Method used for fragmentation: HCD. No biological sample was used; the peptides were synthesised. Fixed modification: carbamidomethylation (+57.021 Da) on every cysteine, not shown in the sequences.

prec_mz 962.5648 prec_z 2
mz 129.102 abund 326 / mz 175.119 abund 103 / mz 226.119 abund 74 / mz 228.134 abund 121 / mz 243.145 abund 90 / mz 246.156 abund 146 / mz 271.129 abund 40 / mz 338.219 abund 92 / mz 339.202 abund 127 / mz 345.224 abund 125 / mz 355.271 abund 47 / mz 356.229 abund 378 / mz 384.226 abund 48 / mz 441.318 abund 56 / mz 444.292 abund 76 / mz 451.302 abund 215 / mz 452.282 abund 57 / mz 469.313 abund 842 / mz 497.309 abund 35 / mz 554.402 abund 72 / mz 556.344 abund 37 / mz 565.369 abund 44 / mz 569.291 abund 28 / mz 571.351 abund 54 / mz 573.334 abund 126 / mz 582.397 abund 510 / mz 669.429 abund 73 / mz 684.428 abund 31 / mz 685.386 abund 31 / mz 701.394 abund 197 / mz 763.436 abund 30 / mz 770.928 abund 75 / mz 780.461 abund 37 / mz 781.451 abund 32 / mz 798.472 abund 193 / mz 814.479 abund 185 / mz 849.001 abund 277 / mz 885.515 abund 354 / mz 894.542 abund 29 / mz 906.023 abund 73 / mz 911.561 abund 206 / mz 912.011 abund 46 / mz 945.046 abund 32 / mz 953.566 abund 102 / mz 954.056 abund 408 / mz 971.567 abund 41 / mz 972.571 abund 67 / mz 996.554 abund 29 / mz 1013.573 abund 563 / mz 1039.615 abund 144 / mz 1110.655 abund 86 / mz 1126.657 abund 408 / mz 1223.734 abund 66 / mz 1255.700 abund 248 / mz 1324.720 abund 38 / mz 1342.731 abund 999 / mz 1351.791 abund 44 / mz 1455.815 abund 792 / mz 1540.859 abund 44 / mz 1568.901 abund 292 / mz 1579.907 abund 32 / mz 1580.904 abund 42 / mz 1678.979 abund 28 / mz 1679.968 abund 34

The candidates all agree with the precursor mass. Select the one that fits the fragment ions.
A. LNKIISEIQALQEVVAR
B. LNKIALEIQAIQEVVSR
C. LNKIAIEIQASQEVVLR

Option A: LNKIISEIQALQEVVAR.

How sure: 99%
Annotation: y(1) (175.119), y(2) (246.156), y(3) (345.224), y(4) (444.292), y(5) (573.334), y(6) (701.394), y(7) (814.479), y(8) (885.515), y(9) (1013.573), y(10) (1126.657), y(11) (1255.700), y(12) (1342.731), y(13) (1455.815), y(14) (1568.901), y(15)++ (849.001), y(16)++ (906.023), b(2) (228.134), b(3) (356.229), b(4) (469.313), b(5) (582.397), b(6) (669.429), b(7) (798.472), b(8) (911.561), b(9) (1039.615), b(10) (1110.655), b(11) (1223.734), b(12) (1351.791), b(14) (1579.907), b(15) (1678.979), y(9)-NH3 (996.554), y(12)-H2O (1324.720), y(15)-NH3 (1679.968), b(3)-H2O (338.219), b(3)-NH3 (339.202), b(4)-H2O (451.302), b(4)-NH3 (452.282), b(5)-NH3 (565.369), b(7)-H2O (780.461), b(7)-NH3 (781.451), a(4) (441.318), a(5) (554.402), parent-H2O++ (953.566), parent-NH3++ (954.056), internal-NK (243.145), internal-KII (355.271), b(14) isotope (1580.904)